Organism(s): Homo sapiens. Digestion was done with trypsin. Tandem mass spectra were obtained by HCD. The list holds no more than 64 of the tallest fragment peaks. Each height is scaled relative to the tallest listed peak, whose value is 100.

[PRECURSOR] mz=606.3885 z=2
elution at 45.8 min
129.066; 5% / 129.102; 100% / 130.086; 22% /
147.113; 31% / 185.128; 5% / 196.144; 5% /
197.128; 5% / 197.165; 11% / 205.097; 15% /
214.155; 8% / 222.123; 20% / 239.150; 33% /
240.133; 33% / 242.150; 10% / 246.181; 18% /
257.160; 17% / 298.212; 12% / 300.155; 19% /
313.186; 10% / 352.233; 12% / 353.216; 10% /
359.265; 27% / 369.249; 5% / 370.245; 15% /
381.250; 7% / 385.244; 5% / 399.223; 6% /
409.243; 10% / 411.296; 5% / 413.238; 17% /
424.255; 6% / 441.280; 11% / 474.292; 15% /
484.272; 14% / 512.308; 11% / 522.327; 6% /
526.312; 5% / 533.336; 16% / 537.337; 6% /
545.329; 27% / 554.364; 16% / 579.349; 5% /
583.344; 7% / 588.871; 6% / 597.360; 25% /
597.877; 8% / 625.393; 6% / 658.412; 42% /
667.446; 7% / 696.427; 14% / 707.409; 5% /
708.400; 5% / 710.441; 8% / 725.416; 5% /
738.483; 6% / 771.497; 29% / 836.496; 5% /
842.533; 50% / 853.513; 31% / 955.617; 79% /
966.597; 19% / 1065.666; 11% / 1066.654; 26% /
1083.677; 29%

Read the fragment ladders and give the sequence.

In neutral form, the 2+ precursor at m/z 606.3885 has a mass of 1210.762 Da.

y series, read from the C-terminus, starting from water plus a proton (19.018):
y1 147.113: +128.095 = K
y2 246.181: +99.068 = V
y3 359.265: +113.084 = L/I
y4 474.292: +115.027 = D
y5 545.329: +71.037 = A
y6 658.412: +113.083 = L/I
y7 771.497: +113.085 = L/I
y8 842.533: +71.036 = A
y9 955.617: +113.084 = L/I
y10 1083.677: +128.060 = Q
Step from the final y ion to the whole peptide (MH+): 128.09 = K

From a start of one proton (1.007), the b ions read from the N-terminal end:
b2 257.160: +256.153 = a gap that may be K + Q (this step gives no order)
b3 370.245: +113.085 = L/I
b4 441.280: +71.035 = A
b5 554.364: +113.084 = L/I
b6 667.446: +113.082 = L/I
b7 738.483: +71.037 = A
b8 853.513: +115.030 = D
b9 966.597: +113.084 = L/I
b10 1065.666: +99.069 = V
Whole peptide (MH+, less water) minus the last b ion: 128.09 = K

The peptide in the match is KQLAILADLVK, at 1210.765 Da by calculation. Caveat: nothing in these steps tells L from I.

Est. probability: 99%
Fragment matches:
129.102  y1-H2O
955.617  y9
842.533  y8
658.412  y6
239.150  b2-H2O
240.133  b2-NH3
853.513  b8
147.113  y1
771.497  y7
1083.677  y10
359.265  y3
545.329  y5
1066.654  y10-NH3
130.086  y1-NH3
300.155  int LAD
966.597  b9
246.181  y2
257.160  b2
413.238  int ILAD
554.364  b5
533.336  b10^2
474.292  y4
370.245  b3
352.233  b3-H2O
298.212  int LAI
441.280  b4
1065.666  b10
353.216  b3-NH3
313.186  int QLA
242.150  int QL
597.877  parent-NH3^2
214.155  int QL-CO
667.446  b6
399.223  int ADLV
424.255  b4-NH3
537.337  b5-NH3
738.483  b7
369.249  int AILA
411.296  int LAIL
185.128  int LA